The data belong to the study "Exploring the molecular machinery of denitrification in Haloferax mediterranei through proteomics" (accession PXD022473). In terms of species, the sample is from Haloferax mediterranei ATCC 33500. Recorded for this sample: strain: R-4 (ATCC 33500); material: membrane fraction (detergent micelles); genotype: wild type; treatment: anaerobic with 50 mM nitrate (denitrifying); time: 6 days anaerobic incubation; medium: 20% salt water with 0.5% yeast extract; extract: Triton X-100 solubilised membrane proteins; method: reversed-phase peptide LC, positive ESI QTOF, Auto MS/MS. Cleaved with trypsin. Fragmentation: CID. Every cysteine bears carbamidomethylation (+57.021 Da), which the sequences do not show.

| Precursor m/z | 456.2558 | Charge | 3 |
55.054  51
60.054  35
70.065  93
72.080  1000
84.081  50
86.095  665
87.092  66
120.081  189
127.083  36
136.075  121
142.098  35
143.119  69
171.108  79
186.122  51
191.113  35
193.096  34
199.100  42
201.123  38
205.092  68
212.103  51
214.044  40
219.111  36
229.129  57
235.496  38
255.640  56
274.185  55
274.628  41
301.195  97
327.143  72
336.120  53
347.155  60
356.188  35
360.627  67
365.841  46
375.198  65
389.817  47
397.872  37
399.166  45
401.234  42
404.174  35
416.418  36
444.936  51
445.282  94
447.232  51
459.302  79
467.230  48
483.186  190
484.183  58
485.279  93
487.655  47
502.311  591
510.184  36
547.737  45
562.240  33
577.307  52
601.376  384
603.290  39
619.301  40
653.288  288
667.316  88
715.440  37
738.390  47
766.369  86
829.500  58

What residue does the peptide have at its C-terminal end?
R, that is, arginine.

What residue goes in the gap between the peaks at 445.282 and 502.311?
A residue mass of 57.021, that of glycine (G), matches the observed gap of 57.029.

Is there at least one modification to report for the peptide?
Yes. Mods: carbamylation on K10.

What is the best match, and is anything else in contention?
VAFGYDIVGK[Carbamyl]VR [0.90]

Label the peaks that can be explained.
274.185 y2 | 445.282 y3 | 502.311 y4 | 601.376 y5 | 301.195 y5^2+ | 829.500 y7 | 375.198 b4 | 653.288 b6 | 766.369 b7 | 485.279 y4-NH3 | 143.119 a2 | 219.111 int(AF) | 229.129 int(GK[Carbamyl]) | 483.186 int(FGYD) | 72.080 V immonium | 86.095 L/I immonium | 120.081 F immonium | 136.075 Y immonium

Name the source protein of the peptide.
DUF7973 domain-containing protein (HFX_1603, I3R4Z9), residues 149 to 160.

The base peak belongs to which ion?
The peak at m/z 72.080 is the ion V immonium, which here means the immonium ion of valine.

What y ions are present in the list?
y2, y3, y4, y5 and y7.